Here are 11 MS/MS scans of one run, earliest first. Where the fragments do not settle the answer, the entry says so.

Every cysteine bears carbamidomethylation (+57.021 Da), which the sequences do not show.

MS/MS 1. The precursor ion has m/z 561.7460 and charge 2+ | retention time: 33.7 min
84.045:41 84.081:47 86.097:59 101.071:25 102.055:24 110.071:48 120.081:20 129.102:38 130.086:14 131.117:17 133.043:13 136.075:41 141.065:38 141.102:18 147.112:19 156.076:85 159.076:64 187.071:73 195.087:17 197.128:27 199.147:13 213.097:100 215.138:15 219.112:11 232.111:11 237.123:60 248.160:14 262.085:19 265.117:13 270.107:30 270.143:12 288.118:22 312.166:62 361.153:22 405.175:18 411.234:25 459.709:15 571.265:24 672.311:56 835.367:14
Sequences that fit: {"GETYTCVVGH": 0.99}
Mods: only the fixed ones
Mass error: -3.3 ppm
Neutral mass: 1121.477 Da
Order not shown by the fragments: G1-E2
Fragment assignments: imm E-H2O at 84.045 | imm E at 102.055 | imm H at 110.071 | imm C(cam) at 133.043 | imm Y at 136.075 | y1 at 156.076 | a2 at 159.076 | b2 at 187.071 | y2-H2O at 195.087 | y2 at 213.097 | TY-CO internal at 237.123 | TC internal at 262.085 | TY internal at 265.117 | b3-H2O at 270.107 | b3 at 288.118 | y3 at 312.166 | TCV internal at 361.153 | y4 at 411.234 | y8-H2O²⁺ at 459.709 | y5 at 571.265 | y6 at 672.311 | y7 at 835.367

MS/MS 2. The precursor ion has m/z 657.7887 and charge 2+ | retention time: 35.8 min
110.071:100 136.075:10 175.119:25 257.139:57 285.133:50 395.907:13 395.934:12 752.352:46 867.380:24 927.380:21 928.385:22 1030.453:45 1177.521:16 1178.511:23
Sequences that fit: {"HFYN[+0.9840]GEEYVR": 0.98}
Mods: deamidation on N4
Mass error: -3.7 ppm
Neutral mass: 1313.563 Da
Order not shown by the fragments: G5-V9
Fragment assignments: imm H at 110.071 | imm Y at 136.075 | y1 at 175.119 | a2 at 257.139 | b2 at 285.133 | y6 at 752.352 | y7 at 867.380 | y8 at 1030.453 | y9 at 1177.521

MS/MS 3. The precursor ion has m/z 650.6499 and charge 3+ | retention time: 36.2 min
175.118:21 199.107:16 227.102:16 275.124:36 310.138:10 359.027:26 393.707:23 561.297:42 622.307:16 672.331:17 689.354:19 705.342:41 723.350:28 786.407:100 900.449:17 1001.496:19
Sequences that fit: {"HHSIFTPETNPQSGLER": 0.99}
Mods: none
Mass error: -5.8 ppm
Organism: Bos taurus
Neutral mass: 1948.928 Da
Order not shown by the fragments: S3-F5, P7-E8, S13-E16
Fragment assignments: y1 at 175.118 | TP internal at 199.107 | PE internal at 227.102 | b2 at 275.124 | y7²⁺ at 393.707 | y5 at 561.297 | b5 at 622.307 | y6-NH3 at 672.331 | y6 at 689.354 | b6-H2O at 705.342 | b6 at 723.350 | y7 at 786.407 | y8 at 900.449 | y9 at 1001.496

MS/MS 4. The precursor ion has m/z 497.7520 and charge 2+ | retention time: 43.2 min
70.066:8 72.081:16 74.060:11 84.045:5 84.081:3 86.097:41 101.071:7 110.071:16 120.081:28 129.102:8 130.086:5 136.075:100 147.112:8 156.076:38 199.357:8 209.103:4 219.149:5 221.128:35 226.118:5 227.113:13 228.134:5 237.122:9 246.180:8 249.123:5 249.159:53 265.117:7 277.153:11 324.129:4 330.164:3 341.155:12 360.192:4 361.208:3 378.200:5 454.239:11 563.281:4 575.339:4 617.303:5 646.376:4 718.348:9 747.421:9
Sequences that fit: {"YLTYLNAH": 0.99}
Mods: none
Mass error: -2.5 ppm
Organism: Bos taurus
Neutral mass: 993.489 Da
Order not shown by the fragments: Y1-L2
Fragment assignments: imm T at 74.060 | imm L/I at 86.097 | imm H at 110.071 | imm Y at 136.075 | y1 at 156.076 | y2-H2O at 209.103 | y2 at 227.113 | LN internal at 228.134 | TY-CO internal at 237.122 | a2 at 249.159 | TY internal at 265.117 | b2 at 277.153 | y3-NH3 at 324.129 | y3 at 341.155 | b3-H2O at 360.192 | b3 at 378.200 | y4 at 454.239 | y5 at 617.303 | y6 at 718.348

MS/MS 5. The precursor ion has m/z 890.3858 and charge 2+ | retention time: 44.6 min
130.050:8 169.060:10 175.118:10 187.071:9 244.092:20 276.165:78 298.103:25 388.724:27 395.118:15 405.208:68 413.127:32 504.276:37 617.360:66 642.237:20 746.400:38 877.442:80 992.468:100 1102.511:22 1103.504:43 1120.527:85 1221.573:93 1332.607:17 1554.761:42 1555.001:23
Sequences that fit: {"EGEDQTQDMELVETR": 0.99}
Mods: none
Mass error: -3.3 ppm
Neutral mass: 1778.757 Da
Order not shown by the fragments: E1-G2, E3-Q5
Fragment assignments: b2-H2O at 169.060 | y1 at 175.118 | b2 at 187.071 | DQ internal at 244.092 | y2 at 276.165 | b3-H2O at 298.103 | y3 at 405.208 | b4-H2O at 413.127 | y4 at 504.276 | y5 at 617.360 | b6-H2O at 642.237 | y6 at 746.400 | y7 at 877.442 | y8 at 992.468 | y9-H2O at 1102.511 | y9-NH3 at 1103.504 | y9 at 1120.527 | y10 at 1221.573 | y11-NH3 at 1332.607

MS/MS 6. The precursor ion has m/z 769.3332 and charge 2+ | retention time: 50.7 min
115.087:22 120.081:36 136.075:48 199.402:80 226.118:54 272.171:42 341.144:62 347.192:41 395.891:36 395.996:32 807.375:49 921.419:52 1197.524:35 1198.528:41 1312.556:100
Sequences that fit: {"PQDFENGEYWPR": 0.85}
Mods: none
Mass error: -7.5 ppm
Neutral mass: 1536.652 Da
Order not shown by the fragments: P1-Q2, F4-E5, G7-W10, P11-R12
Fragment assignments: imm F at 120.081 | imm Y at 136.075 | b2 at 226.118 | y2 at 272.171 | b3 at 341.144 | y6 at 807.375 | y7 at 921.419 | y9 at 1197.524 | y9 M+1 at 1198.528 | y10 at 1312.556

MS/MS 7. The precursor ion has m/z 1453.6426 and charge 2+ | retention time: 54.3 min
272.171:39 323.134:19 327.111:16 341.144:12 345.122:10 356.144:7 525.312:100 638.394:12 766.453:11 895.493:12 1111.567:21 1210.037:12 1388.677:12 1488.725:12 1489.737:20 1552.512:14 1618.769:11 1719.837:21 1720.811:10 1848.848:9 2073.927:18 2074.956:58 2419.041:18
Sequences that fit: {"EAGTQPSCPEETETFESEEQLPGVPR picked at isotope +2": 0.90}
Mods: only the fixed ones
Organism: Bos taurus
Neutral mass: 2905.271 Da (M+2 peak)
Order not shown by the fragments: E1-E13, T14-E16, S17-E18, P22-V24, P25-R26
Fragment assignments: y2 at 272.171 | PSC-H2O internal at 327.111 | b4-H2O at 341.144 | PSC internal at 345.122 | PEE internal at 356.144 | y5 at 525.312 | y6 at 638.394 | y7 at 766.453 | y8 at 895.493 | y10 at 1111.567 | y13 at 1488.725 | y13 M+1 at 1489.737

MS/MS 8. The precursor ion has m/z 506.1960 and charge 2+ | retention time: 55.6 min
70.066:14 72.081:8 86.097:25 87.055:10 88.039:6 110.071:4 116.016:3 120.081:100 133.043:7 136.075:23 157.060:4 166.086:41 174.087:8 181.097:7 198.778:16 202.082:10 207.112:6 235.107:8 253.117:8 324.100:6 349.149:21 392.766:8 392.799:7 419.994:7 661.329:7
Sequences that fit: {"NSFYCSSF": 0.95}
Mods: only the fixed ones
Mass error: -2.9 ppm
Organism: Bos taurus
Neutral mass: 1010.377 Da
Order not shown by the fragments: N1-S2, Y4-S6
Fragment assignments: a1 at 87.055 | imm F at 120.081 | imm C(cam) at 133.043 | imm Y at 136.075 | y1 at 166.086 | a2 at 174.087 | b2 at 202.082 | y2-H2O at 235.107 | y2 at 253.117 | YC internal at 324.100 | b3 at 349.149

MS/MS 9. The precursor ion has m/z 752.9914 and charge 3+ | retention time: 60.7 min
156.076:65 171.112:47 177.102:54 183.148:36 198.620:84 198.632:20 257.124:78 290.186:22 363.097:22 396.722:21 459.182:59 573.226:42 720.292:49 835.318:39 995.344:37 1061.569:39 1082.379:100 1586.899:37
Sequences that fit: {"GILGYTEDQVVSCDFNSDTH": 0.90}
Mods: only the fixed ones
Mass error: -5.2 ppm
Neutral mass: 2255.952 Da
Order not shown by the fragments: G1-I2, L3-V11, S17-D18
Fragment assignments: y1 at 156.076 | b2 at 171.112 | y2 at 257.124 | SCD internal at 363.097 | y4 at 459.182 | y5 at 573.226 | y6 at 720.292 | y7 at 835.318 | y8 at 995.344 | y9 at 1082.379

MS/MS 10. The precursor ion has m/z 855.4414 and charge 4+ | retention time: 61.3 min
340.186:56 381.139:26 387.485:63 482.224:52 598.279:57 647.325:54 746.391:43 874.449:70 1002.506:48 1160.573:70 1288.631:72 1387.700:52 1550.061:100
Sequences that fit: {"GNPELLPTAQHCITTGQVLVQSAQQVSTHFR picked at isotope +1": 0.55}
Neutral mass: 3417.736 Da (M+1 peak)
Fragment assignments: PEL internal at 340.186 | b4-NH3 at 381.139 | y5 at 647.325 | y6 at 746.391 | y7 at 874.449 | y8 at 1002.506 | y10 at 1160.573 | y11 at 1288.631 | y12 at 1387.700

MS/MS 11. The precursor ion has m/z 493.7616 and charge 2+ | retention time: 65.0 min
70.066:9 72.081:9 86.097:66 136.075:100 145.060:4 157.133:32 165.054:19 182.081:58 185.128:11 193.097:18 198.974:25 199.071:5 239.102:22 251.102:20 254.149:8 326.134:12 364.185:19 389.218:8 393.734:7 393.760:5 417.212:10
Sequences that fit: {"AISYLISGY": 0.98}
Mods: none
Mass error: -3.4 ppm
Organism: Bos taurus
Neutral mass: 985.509 Da
Order not shown by the fragments: A1-I2, S3-I6
Fragment assignments: imm L/I at 86.097 | imm Y at 136.075 | SG internal at 145.060 | a2 at 157.133 | y1 at 182.081 | b2 at 185.128 | y2 at 239.102 | SY internal at 251.102 | b3-H2O at 254.149 | y3 at 326.134 | ISY internal at 364.185 | b4-H2O at 417.212

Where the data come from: The sample material stems from Bos taurus. Cells incubated 12 h in RPMI with 20% EV-depleted FCS; EV isolated from supernatant by ultracentrifugation, trypsin-digested; nanoLC-MS/MS on Q Exactive HF with Ultimate 3000; label-free quantification in Progenesis QI, Mascot search. Conditions of this sample: strain: TBL20 (BL20 infected with Theileria annulata Hissar); material: extracellular vesicles from culture supernatant; treatment: Theileria annulata infection; time: 12 hours conditioning; medium: RPMI with 20% EV-depleted fetal calf serum; extract: ultracentrifugation EV pellet, tryptic digest. Digestion was done with trypsin.